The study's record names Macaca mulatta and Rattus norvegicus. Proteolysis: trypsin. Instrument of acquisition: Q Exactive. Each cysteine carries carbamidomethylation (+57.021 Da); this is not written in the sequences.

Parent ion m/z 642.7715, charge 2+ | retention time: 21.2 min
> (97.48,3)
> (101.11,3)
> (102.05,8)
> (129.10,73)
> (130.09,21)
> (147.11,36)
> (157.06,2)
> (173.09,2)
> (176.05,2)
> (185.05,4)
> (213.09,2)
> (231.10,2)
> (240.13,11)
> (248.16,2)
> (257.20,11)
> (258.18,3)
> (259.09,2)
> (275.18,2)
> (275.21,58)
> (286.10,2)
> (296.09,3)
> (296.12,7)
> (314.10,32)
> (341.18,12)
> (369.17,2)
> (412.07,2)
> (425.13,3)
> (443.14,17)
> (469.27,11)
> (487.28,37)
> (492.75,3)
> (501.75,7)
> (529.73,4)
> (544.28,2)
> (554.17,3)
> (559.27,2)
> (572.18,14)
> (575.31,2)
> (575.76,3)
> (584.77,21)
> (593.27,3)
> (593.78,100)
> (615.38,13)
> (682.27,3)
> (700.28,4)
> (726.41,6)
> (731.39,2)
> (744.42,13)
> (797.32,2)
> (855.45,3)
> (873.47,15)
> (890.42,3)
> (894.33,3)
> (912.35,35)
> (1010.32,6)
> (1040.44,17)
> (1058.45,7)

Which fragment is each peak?
- 147.11: y1 +K
- 275.21: y2 +K
- 487.28: y4 +PD
- 615.38: y5 +K
- 744.42: y6 +E
- 873.47: y7 +E
- 501.75: y8^2 +E
- 559.27: y9^2 +D
- 412.07: b3 +S[Phospho]DE
- 1010.32: b8
- 129.10: y1-18
- 130.09: y1-17
- 257.20: y2-18
- 258.18: y2-17
- 469.27: y4-18
- 726.41: y6-18
- 855.45: y7-18
- 492.75: y8-18^2
- 185.05: b2-98
- 314.10: b3-98
- 443.14: b4-98
- 572.18: b5-98
- 700.28: b6-98
- 797.32: b7-98
- 912.35: b8-98
- 1040.44: b9-98
- 593.78: parent-98^2
- 213.09: int PD
- 231.10: int EE-28
- 259.09: int EE
- 341.18: int KPD
- 101.11: K immonium
- 102.05: E immonium

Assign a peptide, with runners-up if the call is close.
- S[Phospho]DEEEKPDKK (0.99)

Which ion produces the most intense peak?
The ion parent-98^2 gives the peak at m/z 593.78; it corresponds to the whole peptide after loss of phosphoric acid.

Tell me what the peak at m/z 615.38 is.
The ion observed at m/z 615.38 is y5. It represents the last 5 residues (KPDKK), charge 1+.

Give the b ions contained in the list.
b3 and b8.

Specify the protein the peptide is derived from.
Transcription elongation factor A like 3 (Tceal6, M0RBL8, Rattus norvegicus), residues 30 to 39.